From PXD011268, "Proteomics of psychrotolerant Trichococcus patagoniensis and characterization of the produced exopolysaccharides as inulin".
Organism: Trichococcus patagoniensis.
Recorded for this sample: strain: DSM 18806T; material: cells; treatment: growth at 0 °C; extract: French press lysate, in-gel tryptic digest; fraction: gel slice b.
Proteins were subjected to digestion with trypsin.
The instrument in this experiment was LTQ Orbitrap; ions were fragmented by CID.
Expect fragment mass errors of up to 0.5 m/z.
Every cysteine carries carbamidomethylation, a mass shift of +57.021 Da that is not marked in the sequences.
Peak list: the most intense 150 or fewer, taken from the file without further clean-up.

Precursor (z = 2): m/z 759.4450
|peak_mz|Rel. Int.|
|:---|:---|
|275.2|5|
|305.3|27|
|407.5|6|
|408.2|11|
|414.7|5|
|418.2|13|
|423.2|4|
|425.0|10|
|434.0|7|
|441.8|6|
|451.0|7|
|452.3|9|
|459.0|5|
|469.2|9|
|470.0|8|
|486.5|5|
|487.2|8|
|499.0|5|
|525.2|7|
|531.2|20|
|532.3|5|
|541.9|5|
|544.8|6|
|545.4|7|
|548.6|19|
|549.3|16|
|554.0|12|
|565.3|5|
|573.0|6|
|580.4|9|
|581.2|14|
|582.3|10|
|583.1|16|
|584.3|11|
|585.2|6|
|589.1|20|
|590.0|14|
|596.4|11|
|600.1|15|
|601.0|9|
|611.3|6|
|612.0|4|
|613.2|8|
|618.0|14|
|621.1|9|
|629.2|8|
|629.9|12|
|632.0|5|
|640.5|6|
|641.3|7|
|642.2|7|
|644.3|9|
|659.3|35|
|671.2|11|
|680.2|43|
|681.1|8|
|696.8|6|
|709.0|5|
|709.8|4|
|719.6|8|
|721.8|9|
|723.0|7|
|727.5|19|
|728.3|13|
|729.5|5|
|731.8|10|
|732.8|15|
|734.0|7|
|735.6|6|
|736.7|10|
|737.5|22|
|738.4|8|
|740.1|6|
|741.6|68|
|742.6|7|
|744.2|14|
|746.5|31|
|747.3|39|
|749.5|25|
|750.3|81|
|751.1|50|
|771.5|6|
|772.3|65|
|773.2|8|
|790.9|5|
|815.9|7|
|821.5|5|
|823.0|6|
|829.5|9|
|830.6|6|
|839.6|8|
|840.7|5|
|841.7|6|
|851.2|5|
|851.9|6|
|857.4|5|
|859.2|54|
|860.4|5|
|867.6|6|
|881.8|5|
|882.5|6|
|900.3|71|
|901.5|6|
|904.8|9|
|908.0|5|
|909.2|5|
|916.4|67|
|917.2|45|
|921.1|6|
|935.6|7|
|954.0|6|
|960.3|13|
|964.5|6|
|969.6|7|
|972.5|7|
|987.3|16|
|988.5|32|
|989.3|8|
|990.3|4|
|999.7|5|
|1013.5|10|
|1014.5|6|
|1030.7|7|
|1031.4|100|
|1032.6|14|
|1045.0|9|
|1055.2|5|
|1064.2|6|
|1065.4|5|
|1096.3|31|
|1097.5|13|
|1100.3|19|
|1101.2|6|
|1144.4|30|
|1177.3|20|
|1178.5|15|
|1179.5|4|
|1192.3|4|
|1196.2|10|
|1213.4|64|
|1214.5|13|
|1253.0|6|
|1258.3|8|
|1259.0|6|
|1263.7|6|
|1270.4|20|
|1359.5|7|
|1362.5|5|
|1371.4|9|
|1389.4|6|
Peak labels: {"418.2": "y4", "459.0": "a5", "469.2": "b5-H2O", "487.2": "b5", "531.2": "y5", "532.3": "y5 isotope", "600.1": "b6-H2O", "618.0": "b6", "629.9": "y11 2+", "641.3": "y6-H2O", "659.3": "y6", "680.2": "y12 2+", "750.3": "precursor-H2O 2+", "751.1": "precursor-NH3 2+", "772.3": "y7", "773.2": "y7 isotope", "859.2": "b8", "860.4": "b8 isotope", "900.3": "y8", "901.5": "y8 isotope", "987.3": "b9", "1031.4": "y9", "1032.6": "y9 isotope", "1100.3": "b10", "1101.2": "b10 isotope", "1144.4": "y10", "1213.4": "b11", "1214.5": "b11 isotope", "1270.4": "b12", "1359.5": "y12", "1371.4": "b13"}
Proposed sequence: GTTNLMKIQLIGTK (99%)
Theoretical neutral mass: 1516.8647 Da
Precursor error: +7.1 ppm
Bond coverage: 12 of 13
Neutral mass: 1516.875 Da